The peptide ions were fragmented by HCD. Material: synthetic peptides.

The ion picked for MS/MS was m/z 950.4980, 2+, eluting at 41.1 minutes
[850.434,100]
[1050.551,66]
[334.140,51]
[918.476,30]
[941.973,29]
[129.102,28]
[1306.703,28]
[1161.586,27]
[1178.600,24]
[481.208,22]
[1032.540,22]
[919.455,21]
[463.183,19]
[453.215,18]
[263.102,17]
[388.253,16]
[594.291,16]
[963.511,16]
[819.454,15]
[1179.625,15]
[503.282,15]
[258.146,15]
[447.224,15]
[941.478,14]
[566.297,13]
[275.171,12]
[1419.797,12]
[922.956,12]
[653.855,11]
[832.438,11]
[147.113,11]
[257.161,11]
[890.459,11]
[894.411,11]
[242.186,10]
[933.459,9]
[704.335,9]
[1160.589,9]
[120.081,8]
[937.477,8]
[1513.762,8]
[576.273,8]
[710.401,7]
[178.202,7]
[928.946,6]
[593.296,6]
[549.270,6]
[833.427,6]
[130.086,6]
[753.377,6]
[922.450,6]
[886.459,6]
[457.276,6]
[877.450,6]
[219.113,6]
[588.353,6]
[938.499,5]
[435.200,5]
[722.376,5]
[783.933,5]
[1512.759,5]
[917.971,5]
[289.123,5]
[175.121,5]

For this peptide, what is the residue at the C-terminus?
Lysine (K).

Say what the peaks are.
- immonium F, 120.081
- y_1-H2O, 129.102
- y_1-NH3, 130.086
- y_1, 147.113
- internal-AF, 219.113
- internal-LK, 242.186
- y_2-H2O, 257.161
- y_2-NH3, 258.146
- b_2, 263.102
- y_2, 275.171
- b_3, 334.140
- y_3, 388.253
- internal-DAFL, 447.224
- a_4, 453.215
- internal-LKQS, 457.276
- internal-PSYD, 463.183
- b_4, 481.208
- y_4, 503.282
- a_5, 566.297
- b_5-H2O, 576.273
- b_5, 594.291
- y_11^2, 653.855
- y_12^2, 710.401
- b_6, 722.376
- y_6, 753.377
- y_13^2, 783.933
- y_14^2, 819.454
- b_7-H2O, 832.438
- b_7-NH3, 833.427
- b_7, 850.434
- b_15^2, 877.450
- b_8-H2O, 919.455
- b_8, 937.477
- precursor-H2O^2, 941.478
- precursor-NH3^2, 941.973
- y_8, 963.511
- b_9-H2O, 1032.540
- b_9, 1050.551
- y_10-H2O, 1160.589
- y_10-NH3, 1161.586
- y_10, 1178.600
- y_11, 1306.703
- y_12, 1419.797
- b_13, 1512.759
- b_13+i, 1513.762

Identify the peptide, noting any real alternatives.
FDAFLKQSLPSYDLQK - confident